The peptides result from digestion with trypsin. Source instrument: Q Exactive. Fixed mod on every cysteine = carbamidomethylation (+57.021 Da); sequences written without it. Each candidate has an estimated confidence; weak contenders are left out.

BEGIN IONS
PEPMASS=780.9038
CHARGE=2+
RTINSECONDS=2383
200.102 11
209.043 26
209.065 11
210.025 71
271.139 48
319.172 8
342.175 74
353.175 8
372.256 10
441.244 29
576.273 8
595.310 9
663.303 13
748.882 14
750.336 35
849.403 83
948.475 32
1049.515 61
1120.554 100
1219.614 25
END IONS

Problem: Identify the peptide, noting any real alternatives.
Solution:
  AAQAVATVVSSAGESGR - almost certain, 99%

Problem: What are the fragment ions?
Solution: internal-AQ = 200.102, b3 = 271.139, y3 = 319.172, b4 = 342.175, b5 = 441.244, y6 = 576.273, b7-H2O = 595.310, y7 = 663.303, y8 = 750.336, y9 = 849.403, y10 = 948.475, y11 = 1049.515, y12 = 1120.554, y13 = 1219.614

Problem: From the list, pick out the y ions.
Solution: y3, y6, y7, y8, y9, y10, y11, y12 and y13.

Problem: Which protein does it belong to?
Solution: Alginate regulatory protein AlgP (RAM_15815, A0A9R0U8G9), residues 99 to 115.

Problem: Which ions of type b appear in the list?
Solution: b3, b4 and b5.